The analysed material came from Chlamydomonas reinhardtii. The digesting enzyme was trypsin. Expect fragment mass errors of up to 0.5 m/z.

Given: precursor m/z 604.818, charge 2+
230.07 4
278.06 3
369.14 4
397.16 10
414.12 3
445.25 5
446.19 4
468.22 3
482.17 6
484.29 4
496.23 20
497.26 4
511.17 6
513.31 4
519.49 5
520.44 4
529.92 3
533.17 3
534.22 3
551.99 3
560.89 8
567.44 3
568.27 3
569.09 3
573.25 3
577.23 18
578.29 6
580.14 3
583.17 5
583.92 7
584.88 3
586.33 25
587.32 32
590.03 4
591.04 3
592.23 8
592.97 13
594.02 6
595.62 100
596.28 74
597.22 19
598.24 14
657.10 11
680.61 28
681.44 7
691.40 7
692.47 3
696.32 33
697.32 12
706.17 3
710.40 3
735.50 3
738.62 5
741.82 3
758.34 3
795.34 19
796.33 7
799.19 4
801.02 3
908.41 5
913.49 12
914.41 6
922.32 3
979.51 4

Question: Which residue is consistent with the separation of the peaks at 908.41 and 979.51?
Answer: With a residue mass of 71.04, alanine (A) matches the gap of 71.10.

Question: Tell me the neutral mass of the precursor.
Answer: 1207.621 Da, which is the difference m/z − 1.00728 multiplied by 2.

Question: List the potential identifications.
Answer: QTALVVDSGYR
Estimated confidence: secure, 99%

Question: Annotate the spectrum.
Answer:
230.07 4 b2
278.06 3 ?
369.14 4 ?
397.16 10 b4-17
414.12 3 b4
445.25 5 ?
446.19 4 ?
468.22 3 ?
482.17 6 y4
484.29 4 ?
496.23 20 b5-17
497.26 4 b5-17 isotope
511.17 6 ?
513.31 4 b5
519.49 5 ?
520.44 4 ?
529.92 3 ?
533.17 3 ?
534.22 3 ?
551.99 3 ?
560.89 8 ?
567.44 3 ?
568.27 3 ?
569.09 3 ?
573.25 3 ?
577.23 18 ?
578.29 6 ?
580.14 3 ?
583.17 5 ?
583.92 7 ?
584.88 3 ?
586.33 25 ?
587.32 32 ?
590.03 4 ?
591.04 3 ?
592.23 8 ?
592.97 13 ?
594.02 6 ?
595.62 100 precursor-18^2
596.28 74 ?
597.22 19 ?
598.24 14 ?
657.10 11 ?
680.61 28 ?
681.44 7 ?
691.40 7 ?
692.47 3 ?
696.32 33 y6
697.32 12 y6 isotope
706.17 3 ?
710.40 3 b7-17
735.50 3 ?
738.62 5 ?
741.82 3 ?
758.34 3 ?
795.34 19 y7
796.33 7 ?
799.19 4 ?
801.02 3 ?
908.41 5 y8
913.49 12 ?
914.41 6 ?
922.32 3 ?
979.51 4 y9

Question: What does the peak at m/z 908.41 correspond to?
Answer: Peak at m/z 908.41, assigned y8: the last 8 residues (LVVDSGYR), charge 1+.

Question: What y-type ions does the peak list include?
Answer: y4, y6, y7, y8 and y9.

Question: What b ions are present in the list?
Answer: b2, b4 and b5.

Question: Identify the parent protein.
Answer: Actin-related protein (CHLRE_06g249200v5, A0A2K3DLT7), residues 167 to 177.